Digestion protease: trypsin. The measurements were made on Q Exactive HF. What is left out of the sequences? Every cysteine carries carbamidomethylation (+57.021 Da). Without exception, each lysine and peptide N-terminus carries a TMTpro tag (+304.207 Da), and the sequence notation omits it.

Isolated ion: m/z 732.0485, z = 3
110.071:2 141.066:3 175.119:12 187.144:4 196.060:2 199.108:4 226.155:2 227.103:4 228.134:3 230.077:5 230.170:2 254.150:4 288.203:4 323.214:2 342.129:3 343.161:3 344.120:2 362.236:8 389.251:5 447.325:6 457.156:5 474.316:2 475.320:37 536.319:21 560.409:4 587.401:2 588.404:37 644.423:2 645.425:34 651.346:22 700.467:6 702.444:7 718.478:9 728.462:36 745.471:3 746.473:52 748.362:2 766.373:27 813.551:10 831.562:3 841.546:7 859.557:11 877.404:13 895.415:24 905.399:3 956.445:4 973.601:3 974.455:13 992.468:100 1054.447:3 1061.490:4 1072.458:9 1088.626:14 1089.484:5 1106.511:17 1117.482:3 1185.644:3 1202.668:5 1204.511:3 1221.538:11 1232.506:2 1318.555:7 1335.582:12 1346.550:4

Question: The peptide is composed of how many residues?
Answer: A total of 17 residues.

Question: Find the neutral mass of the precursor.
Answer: Multiplying (m/z − 1.00728) by 3 gives a neutral mass of 2193.124 Da.

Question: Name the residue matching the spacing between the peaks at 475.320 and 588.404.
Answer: The separation is 113.084, consistent with leucine or isoleucine (L/I) at residue mass 113.084.

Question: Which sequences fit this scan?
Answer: GLLGTLNDNPEDDFTLR 99%

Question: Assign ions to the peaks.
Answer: 992.47: y8+; 746.47: b5+; 475.32: b2+; 588.40: b3+; 728.46: b5-H2O+; 645.43: b4+; 766.37: y6+; 895.42: y7+; 651.35: y5+; 536.32: y4+; 1106.51: y9+; 1088.63: b8+; 877.40: y7-H2O+; 974.46: y8-H2O+; 1335.58: y11+; 175.12: y1+; 859.56: b6+; 1221.54: y10+; 718.48: a5+; 362.24: b1+; 841.55: b6-H2O+; 1318.56: y11-NH3+; 447.33: a2+; 389.25: y3+; 230.08: ND internal; 1089.48: y9-NH3+; 1202.67: b9+; 457.16: PEDD internal; 199.11: PE-CO internal; 227.10: PE internal; 560.41: a3+; 288.20: y2+; 973.60: b7+; 228.13: LN internal; 342.13: PED internal; 831.56: a6+; 1204.51: y10-NH3+; 1185.64: b9-NH3+; 343.16: LND internal; 344.12: NDN internal; 748.36: y6-H2O+

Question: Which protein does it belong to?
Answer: Sushi domain containing 2 (Susd2, A0A0G2K0Q8), residues 596 to 612 (shared; other genes: 1).

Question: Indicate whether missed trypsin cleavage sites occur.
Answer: It has none.